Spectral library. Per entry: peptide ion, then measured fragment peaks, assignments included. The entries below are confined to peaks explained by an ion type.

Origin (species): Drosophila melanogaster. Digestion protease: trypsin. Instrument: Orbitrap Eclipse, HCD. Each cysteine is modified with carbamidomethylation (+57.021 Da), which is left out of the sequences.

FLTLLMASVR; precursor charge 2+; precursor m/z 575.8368
120.081	596	Imm-F
175.119	90	y1
187.144	111	int LT-28
197.128	47	int LT-18
215.139	118	int LT
233.165	599	a2
245.130	17	int LM
261.160	300	b2
274.188	22	y2
310.212	42	int LTL-18
328.223	58	int LTL
344.196	219	b3-18
361.220	71	y3
362.208	163	b3
415.226	21	y4-17
432.256	173	y4
457.280	77	b4-18
475.291	42	b4
493.297	43	y9-18^2
563.296	611	y5
566.828	20	precursor-18^2
570.363	23	b5-18
676.379	606	y6
789.464	302	y7
872.499	42	y8-18
890.511	999	y8
1003.592	56	y9
Confidence: near certain